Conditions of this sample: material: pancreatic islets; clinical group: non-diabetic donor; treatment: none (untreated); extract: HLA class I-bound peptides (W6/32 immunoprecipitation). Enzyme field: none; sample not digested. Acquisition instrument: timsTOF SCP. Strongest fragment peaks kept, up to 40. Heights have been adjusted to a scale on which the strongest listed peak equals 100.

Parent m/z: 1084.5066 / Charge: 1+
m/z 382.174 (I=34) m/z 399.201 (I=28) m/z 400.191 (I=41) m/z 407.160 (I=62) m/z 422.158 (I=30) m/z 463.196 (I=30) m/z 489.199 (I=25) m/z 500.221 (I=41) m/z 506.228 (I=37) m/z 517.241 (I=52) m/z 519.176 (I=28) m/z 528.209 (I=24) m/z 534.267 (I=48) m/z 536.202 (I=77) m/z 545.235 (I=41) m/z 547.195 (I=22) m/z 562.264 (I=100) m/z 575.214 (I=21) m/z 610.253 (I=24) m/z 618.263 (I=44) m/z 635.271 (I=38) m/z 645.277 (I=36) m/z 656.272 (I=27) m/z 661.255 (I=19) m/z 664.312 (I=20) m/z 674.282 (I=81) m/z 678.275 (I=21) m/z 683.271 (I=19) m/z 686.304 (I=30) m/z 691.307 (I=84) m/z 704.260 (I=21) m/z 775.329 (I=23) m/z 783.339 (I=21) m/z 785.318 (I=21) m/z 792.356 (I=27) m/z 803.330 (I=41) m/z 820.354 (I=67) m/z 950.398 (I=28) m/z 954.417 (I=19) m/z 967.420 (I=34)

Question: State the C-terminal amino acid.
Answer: Residue: valine (V).

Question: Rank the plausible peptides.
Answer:
* GQVNYEEFV [0.99]

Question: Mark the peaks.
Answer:
| m/z | ion |
|---|---|
| 686.304 | y5 |
| 399.201 | b4 |
| 562.264 | b5 |
| 691.307 | b6 |
| 820.354 | b7 |
| 967.420 | b8 |
| 382.174 | b4-NH3 |
| 545.235 | b5-NH3 |
| 674.282 | b6-NH3 |
| 803.330 | b7-NH3 |
| 950.398 | b8-NH3 |
| 534.267 | a5 |
| 792.356 | a7 |
| 407.160 | int. NYE |
| 422.158 | int. YEE |
| 506.228 | int. VNYE |
| 536.202 | int. NYEE |

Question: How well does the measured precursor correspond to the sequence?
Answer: Calculated m/z: 1084.4946; error: +11.1 ppm.

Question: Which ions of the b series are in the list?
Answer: b4, b5, b6, b7 and b8.